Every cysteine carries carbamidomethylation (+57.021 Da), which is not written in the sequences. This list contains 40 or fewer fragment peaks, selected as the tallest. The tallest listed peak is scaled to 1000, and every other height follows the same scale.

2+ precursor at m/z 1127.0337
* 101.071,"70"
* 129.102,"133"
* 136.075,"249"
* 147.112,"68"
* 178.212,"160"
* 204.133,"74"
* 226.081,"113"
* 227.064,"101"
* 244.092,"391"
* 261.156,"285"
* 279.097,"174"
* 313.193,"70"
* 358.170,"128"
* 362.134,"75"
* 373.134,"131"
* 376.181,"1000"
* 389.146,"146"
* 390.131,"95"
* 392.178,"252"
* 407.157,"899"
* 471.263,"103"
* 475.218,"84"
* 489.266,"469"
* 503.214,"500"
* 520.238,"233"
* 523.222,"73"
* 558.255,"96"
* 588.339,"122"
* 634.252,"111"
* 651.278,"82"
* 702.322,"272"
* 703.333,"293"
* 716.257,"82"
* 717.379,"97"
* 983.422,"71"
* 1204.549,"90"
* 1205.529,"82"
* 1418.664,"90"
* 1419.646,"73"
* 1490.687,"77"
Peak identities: {"147.11": "y1", "204.13": "y2", "261.16": "y3", "376.18": "y4", "489.27": "y5", "588.34": "y6", "717.38": "y7", "1204.55": "y11", "1418.66": "y13", "244.09": "b2", "407.16": "b3", "520.24": "b4", "651.28": "b5", "129.10": "y1-H2O", "358.17": "y4-H2O", "471.26": "y5-H2O", "226.08": "b2-H2O", "227.06": "b2-NH3", "389.15": "b3-H2O", "390.13": "b3-NH3", "503.21": "b4-NH3", "634.25": "b5-NH3", "101.07": "a1", "279.10": "int(DY)", "373.13": "int(ENE)", "392.18": "int(DYL)", "523.22": "int(DYLM)", "136.08": "immonium Y"}
Sequences that fit:
  QDYLMLATLDENEEVIDGGK (near certain, 99%)
Elemental formula: C96H153N23O37S
Monoisotopic mass: 2252.0518 Da
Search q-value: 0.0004
Observed mass: 2252.053 Da
Residues the ladder does not order: Q1-D2, L6-A7, T8-L9, D10-E13

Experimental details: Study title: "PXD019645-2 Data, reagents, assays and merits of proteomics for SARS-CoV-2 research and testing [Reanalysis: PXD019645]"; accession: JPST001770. The enzyme used for digestion was trypsin. Note that the instrument was Orbitrap Fusion Lumos.